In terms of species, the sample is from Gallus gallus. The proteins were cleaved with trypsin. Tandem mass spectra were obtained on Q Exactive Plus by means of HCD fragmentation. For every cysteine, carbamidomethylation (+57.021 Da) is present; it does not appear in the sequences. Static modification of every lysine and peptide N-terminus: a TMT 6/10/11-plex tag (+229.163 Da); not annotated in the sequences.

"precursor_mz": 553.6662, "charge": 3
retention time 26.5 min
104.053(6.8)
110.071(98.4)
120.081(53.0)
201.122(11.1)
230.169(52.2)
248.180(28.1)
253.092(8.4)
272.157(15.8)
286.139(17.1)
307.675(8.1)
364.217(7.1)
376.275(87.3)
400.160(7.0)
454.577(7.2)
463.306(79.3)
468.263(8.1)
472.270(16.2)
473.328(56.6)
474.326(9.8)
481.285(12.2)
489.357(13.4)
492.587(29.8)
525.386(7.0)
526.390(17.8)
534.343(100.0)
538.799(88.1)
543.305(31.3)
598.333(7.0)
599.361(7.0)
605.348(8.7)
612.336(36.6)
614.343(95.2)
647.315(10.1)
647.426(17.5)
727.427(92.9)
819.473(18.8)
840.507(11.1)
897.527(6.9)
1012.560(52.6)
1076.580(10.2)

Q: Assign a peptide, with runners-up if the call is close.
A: NQAALLGDIASK (confidence 0.99)

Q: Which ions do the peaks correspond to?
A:
intact tag	230.169
int. IAS	272.157
int. LGD	286.139
y1	376.275
y2	463.306
b2	472.270
y3	534.343
b3	543.305
b4	614.343
y4	647.426
b5	727.427
y6	819.473
b6	840.507
b7	897.527
b8	1012.560

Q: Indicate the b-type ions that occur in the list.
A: b2, b3, b4, b5, b6, b7 and b8.